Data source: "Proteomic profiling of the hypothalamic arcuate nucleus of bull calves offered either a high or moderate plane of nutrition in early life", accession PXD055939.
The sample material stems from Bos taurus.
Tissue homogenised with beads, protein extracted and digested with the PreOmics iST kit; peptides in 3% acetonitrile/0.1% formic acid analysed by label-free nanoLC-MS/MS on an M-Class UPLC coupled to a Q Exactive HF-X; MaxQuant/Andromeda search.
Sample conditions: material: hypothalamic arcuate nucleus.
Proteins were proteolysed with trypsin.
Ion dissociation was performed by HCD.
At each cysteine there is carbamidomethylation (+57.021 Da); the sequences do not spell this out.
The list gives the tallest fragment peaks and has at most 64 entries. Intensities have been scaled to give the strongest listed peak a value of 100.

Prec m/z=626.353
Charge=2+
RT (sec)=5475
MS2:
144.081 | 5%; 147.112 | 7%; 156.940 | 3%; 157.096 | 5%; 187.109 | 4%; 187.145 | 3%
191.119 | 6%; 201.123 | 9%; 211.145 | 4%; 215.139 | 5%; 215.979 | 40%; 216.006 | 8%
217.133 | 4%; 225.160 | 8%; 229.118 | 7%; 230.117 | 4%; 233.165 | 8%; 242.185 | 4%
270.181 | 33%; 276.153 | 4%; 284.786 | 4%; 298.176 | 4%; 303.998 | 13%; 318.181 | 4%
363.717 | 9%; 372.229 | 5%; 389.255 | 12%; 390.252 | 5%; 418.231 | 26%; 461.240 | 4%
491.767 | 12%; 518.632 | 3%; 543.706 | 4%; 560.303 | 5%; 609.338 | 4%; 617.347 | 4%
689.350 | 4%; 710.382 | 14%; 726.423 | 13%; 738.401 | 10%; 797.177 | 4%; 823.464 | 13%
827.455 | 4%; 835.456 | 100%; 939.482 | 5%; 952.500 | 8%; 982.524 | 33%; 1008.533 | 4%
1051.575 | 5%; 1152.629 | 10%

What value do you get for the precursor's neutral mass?
1250.691 Da = 2 × (m/z − 1.00728).

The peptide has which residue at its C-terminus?
Lysine, symbol K.

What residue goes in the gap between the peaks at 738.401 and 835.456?
Taking the difference yields 97.055, in agreement with proline (P), residue mass 97.053.

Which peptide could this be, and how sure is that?
VGIFPISYVEK (99%)

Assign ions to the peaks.
- 147.112: y1+ +K
- 276.153: y2+ +E
- 738.401: y6+
- 835.456: y7+ +P
- 418.231: y7++
- 982.524: y8+ +F
- 491.767: y8++
- 1152.629: y10+ +GI
- 157.096: b2+ +VG
- 270.181: b3+ +I
- 242.185: a3+
- 617.347: prec-H2O++
- 201.123: int IS
- 211.145: int PI
- 229.118: int VE
- 298.176: int PIS
- 318.181: int GIF
- 461.240: int PISY
- 560.303: int PISYV
- 689.350: int PISYVE

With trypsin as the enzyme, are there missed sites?
The peptide contains none.

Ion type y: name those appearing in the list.
y1, y2, y6, y7, y8 and y10.

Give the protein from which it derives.
Sorbin and SH3 domain containing 2 (SORBS2, A0AAA9TK61), residues 813 to 823.